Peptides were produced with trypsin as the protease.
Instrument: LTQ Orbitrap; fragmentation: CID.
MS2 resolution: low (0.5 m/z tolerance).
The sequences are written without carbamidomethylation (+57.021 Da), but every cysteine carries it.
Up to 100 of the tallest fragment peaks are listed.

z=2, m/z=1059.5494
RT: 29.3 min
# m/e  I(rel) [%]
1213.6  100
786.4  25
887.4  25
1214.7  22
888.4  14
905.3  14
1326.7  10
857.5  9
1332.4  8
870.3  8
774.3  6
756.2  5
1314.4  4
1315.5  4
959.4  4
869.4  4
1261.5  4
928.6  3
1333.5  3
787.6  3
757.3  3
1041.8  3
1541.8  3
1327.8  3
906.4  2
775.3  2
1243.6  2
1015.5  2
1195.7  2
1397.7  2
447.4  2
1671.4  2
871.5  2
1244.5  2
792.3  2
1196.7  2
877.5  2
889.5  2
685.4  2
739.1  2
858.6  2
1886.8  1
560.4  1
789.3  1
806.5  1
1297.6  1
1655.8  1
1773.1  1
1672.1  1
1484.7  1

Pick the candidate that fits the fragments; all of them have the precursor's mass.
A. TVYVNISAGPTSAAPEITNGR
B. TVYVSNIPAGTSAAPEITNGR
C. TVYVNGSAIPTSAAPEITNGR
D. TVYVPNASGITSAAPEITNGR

Best fit: C
Matching b and y ions: 17 for A, 15 for B, 21 for C and 15 for D.

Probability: 0.99
Interpreted peaks:
786.4 y7
857.5 y8
928.6 y9
1015.5 y10
1213.6 y12
1326.7 y13
959.4 y19^2
905.3 b9
1195.7 y12-18
774.3 b8-18
887.4 b9-18
1243.6 b13-18
787.6 y7 iso1
858.6 y8 iso1
906.4 b9 iso1
1214.7 y12 iso1
1244.5 b13-18 iso1
1327.8 y13 iso1